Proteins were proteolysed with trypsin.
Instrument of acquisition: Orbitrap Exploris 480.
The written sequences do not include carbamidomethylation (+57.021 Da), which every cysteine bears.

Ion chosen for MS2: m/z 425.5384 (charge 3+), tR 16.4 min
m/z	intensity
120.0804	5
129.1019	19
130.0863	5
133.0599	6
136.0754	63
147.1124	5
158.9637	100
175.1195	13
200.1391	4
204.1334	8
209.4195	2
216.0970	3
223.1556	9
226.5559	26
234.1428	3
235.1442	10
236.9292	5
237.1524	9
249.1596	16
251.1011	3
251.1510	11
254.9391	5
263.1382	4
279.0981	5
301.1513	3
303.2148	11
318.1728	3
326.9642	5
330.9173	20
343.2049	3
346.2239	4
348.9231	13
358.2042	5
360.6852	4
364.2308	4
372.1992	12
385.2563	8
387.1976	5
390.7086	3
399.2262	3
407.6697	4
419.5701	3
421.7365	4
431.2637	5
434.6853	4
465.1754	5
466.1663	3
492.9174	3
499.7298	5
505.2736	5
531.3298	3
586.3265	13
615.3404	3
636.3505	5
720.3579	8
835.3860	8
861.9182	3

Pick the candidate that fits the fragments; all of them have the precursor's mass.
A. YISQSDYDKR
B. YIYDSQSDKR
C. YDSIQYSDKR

Option B. The b and y ions that match come to 3 for A, 7 for B and 4 for C.

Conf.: secure, 99%
Peak identities:
Y immonium: 136.0754
y1+: 175.1195
a2+: 249.1596
y2+: 303.2148
y6++: 360.6852
y8++: 499.7298
y4+: 505.2736
y6+: 720.3579
y7+: 835.3860